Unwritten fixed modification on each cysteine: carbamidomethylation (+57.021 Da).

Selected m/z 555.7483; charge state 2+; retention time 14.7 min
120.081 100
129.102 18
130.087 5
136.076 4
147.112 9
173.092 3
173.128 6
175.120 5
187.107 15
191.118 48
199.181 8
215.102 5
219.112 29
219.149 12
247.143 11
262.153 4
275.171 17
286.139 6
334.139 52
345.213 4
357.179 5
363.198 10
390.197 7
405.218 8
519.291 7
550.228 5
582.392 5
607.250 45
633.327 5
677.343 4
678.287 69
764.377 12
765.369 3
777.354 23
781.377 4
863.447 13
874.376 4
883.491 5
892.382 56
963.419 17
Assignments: 147.112 -> y1; 275.171 -> y3; 390.197 -> y4; 550.228 -> y5; 607.250 -> y6; 678.287 -> y7; 777.354 -> y8; 892.382 -> y9; 963.419 -> y10; 219.112 -> b2; 334.139 -> b3; 129.102 -> y1-H2O; 130.087 -> y1-NH3; 874.376 -> y9-H2O; 191.118 -> a2; 187.107 -> int. DV-CO; 215.102 -> int. DV; 286.139 -> int. ADV; 357.179 -> int. ADVA; 120.081 -> immonium F
Sequences that fit:
- FADVAGCDGAK (0.99)
Formula: C46H71N13O17S | Matched intensity: 80% | Bond coverage: 9 of 10 | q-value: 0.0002 | Precursor neutral mass: 1109.482 Da | Order taken from the database: G9-A10

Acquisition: Digestion of the proteins employed trypsin. Fragmentation type: HCD.